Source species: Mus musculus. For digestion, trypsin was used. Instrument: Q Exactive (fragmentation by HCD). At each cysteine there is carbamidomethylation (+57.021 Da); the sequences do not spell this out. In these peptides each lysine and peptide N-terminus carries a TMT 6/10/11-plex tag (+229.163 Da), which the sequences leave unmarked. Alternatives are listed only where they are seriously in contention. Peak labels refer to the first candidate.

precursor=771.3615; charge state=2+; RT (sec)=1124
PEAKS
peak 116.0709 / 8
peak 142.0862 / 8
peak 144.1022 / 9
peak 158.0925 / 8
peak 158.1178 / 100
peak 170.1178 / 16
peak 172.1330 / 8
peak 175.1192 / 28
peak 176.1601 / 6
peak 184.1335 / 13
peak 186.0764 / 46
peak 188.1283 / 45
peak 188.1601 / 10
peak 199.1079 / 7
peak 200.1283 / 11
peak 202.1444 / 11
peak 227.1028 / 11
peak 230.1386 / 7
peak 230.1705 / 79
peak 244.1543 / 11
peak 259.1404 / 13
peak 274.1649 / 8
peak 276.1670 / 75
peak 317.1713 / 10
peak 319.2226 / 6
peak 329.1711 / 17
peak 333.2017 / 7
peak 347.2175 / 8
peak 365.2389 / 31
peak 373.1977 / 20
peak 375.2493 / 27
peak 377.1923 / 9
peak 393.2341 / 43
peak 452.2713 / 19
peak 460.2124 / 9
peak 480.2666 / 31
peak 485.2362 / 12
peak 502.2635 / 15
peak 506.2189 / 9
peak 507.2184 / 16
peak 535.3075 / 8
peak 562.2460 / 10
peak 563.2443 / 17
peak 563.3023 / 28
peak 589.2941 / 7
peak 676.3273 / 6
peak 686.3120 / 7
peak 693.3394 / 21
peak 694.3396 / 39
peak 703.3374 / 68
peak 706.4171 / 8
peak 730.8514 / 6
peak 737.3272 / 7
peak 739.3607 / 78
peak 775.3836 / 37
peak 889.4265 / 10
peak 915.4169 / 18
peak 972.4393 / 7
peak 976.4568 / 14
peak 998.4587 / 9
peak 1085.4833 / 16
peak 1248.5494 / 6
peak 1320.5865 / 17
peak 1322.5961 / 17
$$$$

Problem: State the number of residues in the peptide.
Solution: Its length is 11 residues.

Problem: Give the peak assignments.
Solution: 175.1192 is y1, 276.1670 is y2, 502.2635 is y4, 589.2941 is y5, 703.3374 is y6, 915.4169 is y8, 393.2341 is b1, 480.2666 is b2, 158.0925 is y1-NH3, 259.1404 is y2-NH3, 485.2362 is y4-NH3, 686.3120 is y6-NH3, 998.4587 is y9-CH4SO, 1085.4833 is y10-CH4SO, 563.3023 is b3-CH4SO, 775.3836 is b5-CH4SO, 889.4265 is b6-CH4SO, 976.4568 is b7-CH4SO, 1248.5494 is b9-H2O, 365.2389 is a1, 452.2713 is a2, 739.3607 is parent-CH4SO++, 230.1705 is intact tag

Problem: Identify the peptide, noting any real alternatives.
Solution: YSM[+15.9949]PDNSPETR
Estimated confidence: 99%

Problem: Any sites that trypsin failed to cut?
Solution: The peptide contains none.

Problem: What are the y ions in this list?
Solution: y1, y2, y4, y5, y6 and y8.

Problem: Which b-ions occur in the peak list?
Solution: b1 and b2.